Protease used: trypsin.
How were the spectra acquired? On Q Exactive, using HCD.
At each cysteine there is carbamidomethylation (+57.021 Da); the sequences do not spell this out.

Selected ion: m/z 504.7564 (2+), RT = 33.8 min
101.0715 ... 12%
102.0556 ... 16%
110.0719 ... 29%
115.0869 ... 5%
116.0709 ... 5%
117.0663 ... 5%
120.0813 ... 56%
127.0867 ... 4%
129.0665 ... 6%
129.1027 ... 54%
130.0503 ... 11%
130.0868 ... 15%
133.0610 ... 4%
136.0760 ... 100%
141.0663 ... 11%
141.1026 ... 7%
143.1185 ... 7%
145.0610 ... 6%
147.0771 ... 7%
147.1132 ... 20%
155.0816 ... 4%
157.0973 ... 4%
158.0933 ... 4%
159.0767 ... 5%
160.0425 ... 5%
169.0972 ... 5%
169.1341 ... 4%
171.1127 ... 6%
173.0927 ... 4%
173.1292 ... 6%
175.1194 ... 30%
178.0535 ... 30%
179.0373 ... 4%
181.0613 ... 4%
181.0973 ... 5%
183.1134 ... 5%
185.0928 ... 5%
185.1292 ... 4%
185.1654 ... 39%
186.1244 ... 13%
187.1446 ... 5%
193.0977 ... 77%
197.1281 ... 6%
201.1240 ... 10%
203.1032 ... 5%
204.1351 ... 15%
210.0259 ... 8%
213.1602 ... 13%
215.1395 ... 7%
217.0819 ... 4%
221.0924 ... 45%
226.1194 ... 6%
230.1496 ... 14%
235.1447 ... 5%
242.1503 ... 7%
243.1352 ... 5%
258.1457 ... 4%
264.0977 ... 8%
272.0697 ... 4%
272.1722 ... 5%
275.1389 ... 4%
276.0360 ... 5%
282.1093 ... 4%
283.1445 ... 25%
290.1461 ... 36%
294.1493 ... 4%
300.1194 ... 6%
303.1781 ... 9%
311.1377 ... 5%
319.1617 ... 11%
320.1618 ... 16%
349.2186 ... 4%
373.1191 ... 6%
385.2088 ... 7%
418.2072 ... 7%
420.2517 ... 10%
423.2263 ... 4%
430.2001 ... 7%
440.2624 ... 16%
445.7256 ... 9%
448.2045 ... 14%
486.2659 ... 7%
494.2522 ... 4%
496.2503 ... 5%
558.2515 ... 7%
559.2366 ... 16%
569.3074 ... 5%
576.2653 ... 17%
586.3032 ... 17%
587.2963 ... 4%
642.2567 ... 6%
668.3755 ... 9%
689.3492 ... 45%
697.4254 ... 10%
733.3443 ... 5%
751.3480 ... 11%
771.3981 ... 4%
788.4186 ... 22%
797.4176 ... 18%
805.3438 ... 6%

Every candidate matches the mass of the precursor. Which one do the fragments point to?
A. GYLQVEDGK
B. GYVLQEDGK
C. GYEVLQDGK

Option B. The matched b and y ions number 6 for A, 9 for B and 5 for C.

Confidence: 0.99
Interpreted peaks: 101.0715 -> imm(Q) | 102.0556 -> imm(E) | 129.1027 -> y1-H2O | 130.0868 -> y1-NH3 | 136.0760 -> imm(Y) | 147.1132 -> y1 | 186.1244 -> y2-H2O | 193.0977 -> a2 | 204.1351 -> y2 | 221.0924 -> b2 | 319.1617 -> y3 | 320.1618 -> b3 | 448.2045 -> y4 | 558.2515 -> y5-H2O | 559.2366 -> y5-NH3 | 576.2653 -> y5 | 689.3492 -> y6 | 771.3981 -> y7-NH3 | 788.4186 -> y7